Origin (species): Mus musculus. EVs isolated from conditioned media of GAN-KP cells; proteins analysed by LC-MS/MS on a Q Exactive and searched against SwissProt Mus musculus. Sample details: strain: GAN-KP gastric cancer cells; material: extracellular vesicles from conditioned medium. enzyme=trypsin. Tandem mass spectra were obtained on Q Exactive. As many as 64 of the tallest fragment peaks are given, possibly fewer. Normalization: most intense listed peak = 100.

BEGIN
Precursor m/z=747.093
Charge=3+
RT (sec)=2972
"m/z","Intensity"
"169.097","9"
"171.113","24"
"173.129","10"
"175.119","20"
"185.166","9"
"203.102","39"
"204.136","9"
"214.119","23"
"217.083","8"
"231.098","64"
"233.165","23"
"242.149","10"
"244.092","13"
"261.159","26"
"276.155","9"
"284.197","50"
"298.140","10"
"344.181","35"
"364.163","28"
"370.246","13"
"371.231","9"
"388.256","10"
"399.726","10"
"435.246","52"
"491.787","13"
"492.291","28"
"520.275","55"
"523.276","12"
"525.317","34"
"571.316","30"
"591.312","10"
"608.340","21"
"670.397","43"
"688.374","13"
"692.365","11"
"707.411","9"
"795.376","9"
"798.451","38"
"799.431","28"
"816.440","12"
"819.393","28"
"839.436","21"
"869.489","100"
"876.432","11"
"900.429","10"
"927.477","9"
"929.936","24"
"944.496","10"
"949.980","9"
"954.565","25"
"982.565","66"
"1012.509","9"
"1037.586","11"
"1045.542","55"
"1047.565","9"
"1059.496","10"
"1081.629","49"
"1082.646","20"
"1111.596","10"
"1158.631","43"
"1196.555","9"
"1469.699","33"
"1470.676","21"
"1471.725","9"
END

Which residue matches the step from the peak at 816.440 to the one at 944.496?
A gap of 128.056 fits glutamine (Q), residue mass 128.059.

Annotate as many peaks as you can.
388.256 is y3 | 525.317 is y4 | 688.374 is y5 | 816.440 is y6 | 944.496 is y7 | 1045.542 is y8 | 523.276 is y8++ | 1158.631 is y9 | 571.316 is b5 | 670.397 is b6 | 798.451 is b7 | 399.726 is b7++ | 869.489 is b8 | 435.246 is b8++ | 982.565 is b9 | 491.787 is b9++ | 1081.629 is b10 | 370.246 is y3-H2O | 371.231 is y3-NH3 | 927.477 is y7-NH3 | 242.149 is int(QL) | 284.197 is int(ALV)

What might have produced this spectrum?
{"DRISVVQALVLTQQYHQLK": 0.99}

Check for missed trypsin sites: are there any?
n = 1; after R2.

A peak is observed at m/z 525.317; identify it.
For m/z 525.317, the assignment is y4: the last 4 residues (HQLK), charge 1+.